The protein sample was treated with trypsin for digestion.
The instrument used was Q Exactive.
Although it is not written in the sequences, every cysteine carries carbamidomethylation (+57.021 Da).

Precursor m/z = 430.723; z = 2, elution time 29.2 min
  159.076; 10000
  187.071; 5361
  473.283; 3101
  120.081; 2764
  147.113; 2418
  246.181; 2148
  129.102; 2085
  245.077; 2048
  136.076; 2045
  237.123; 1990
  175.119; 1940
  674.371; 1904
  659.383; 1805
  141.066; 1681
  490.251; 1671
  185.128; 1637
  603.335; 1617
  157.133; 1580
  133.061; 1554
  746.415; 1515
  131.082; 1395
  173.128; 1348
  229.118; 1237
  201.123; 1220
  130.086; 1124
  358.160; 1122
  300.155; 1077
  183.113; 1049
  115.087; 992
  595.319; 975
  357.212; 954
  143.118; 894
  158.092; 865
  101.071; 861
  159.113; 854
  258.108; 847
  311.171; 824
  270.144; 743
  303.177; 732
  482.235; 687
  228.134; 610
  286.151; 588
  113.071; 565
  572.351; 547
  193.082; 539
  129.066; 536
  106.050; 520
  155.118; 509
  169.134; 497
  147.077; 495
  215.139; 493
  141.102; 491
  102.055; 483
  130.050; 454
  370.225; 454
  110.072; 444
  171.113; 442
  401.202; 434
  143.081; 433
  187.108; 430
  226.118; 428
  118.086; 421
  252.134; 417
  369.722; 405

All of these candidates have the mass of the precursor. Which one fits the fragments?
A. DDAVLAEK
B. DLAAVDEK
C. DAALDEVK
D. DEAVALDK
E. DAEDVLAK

The answer is DAALDEVK, option C. b and y ion matches: 1 for A, 4 for B, 7 for C, 2 for D and 3 for E.

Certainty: 98%
Peak labels: 102.055 is immonium E | 129.102 is y_1-H2O | 130.086 is y_1-NH3 | 147.113 is y_1 | 159.076 is a_2 | 187.071 is b_2 | 246.181 is y_2 | 258.108 is b_3 | 300.155 is int(ALD) | 357.212 is y_3-H2O | 358.160 is int(LDE) | 490.251 is y_4 | 603.335 is y_5 | 674.371 is y_6